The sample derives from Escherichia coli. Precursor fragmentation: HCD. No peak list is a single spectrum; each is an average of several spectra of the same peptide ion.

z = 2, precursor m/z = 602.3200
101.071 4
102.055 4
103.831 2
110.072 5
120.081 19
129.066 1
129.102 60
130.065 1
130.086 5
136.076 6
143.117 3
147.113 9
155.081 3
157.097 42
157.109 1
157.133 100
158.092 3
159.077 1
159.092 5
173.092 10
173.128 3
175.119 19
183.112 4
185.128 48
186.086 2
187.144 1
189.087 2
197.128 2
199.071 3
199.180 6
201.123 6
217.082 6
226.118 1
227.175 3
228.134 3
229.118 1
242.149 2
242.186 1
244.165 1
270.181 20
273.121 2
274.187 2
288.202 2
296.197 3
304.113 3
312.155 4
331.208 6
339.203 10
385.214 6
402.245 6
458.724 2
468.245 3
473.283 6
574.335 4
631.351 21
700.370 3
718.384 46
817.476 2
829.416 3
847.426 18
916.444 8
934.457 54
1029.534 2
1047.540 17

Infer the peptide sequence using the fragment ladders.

For the precursor at m/z 602.3200 in charge state 2+, the neutral mass is 1202.625 Da.

We read the y series from the C-terminus, starting from water plus a proton (19.018):
y1 175.119: +156.101 = R
y2 274.187: +99.068 = V
y3 331.208: +57.021 = G
y4 402.245: +71.037 = A
y5 473.283: +71.038 = A
y6 574.335: +101.052 = T
y7 631.351: +57.016 = G
y8 718.384: +87.033 = S
y9 847.426: +129.042 = E
y10 934.457: +87.031 = S
y11 1047.540: +113.083 = L/I
Remaining mass between the last y ion and MH+: 156.09 = a mass that would fit R, or G + V

b series from the N-terminal end, starting value H+ (1.007):
b ion 157.097: +156.090 = a mass that would fit R, or G + V
b ion 270.181: +113.084 = L/I

Sequence with mass gaps: {156.090}LSESGTAAGVR. Mass does not tell L from I, so L stands for either.

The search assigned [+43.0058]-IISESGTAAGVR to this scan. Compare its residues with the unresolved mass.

156.090: [+43.0058]-I, 156.090 by calculation
Peptide mass: 1202.626 Da (calculated).

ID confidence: almost certain, 99%
Peak assignments: 101.071 -> internal AG-CO; 102.055 -> E immonium; 129.066 -> internal AG; 129.102 -> a1; 155.081 -> internal TA-H2O; 157.097 -> b1; 157.109 -> y1-H2O; 158.092 -> y1-NH3; 159.077 -> internal GT; 173.092 -> internal TA; 173.128 -> internal IS-CO; 175.119 -> y1; 183.112 -> internal IS-H2O; 189.087 -> internal SE-CO; 199.071 -> internal SE-H2O; 201.123 -> internal IS; 217.082 -> internal SE; 228.134 -> internal AGV; 242.186 -> a2; 270.181 -> b2; 274.187 -> y2; 304.113 -> internal SES; 331.208 -> y3; 339.203 -> b3-H2O; 402.245 -> y4; 458.724 -> y10-H2O++; 468.245 -> b4-H2O; 473.283 -> y5; 574.335 -> y6; 631.351 -> y7; 700.370 -> y8-H2O; 718.384 -> y8; 829.416 -> y9-H2O; 847.426 -> y9; 916.444 -> y10-H2O; 934.457 -> y10; 1047.540 -> y11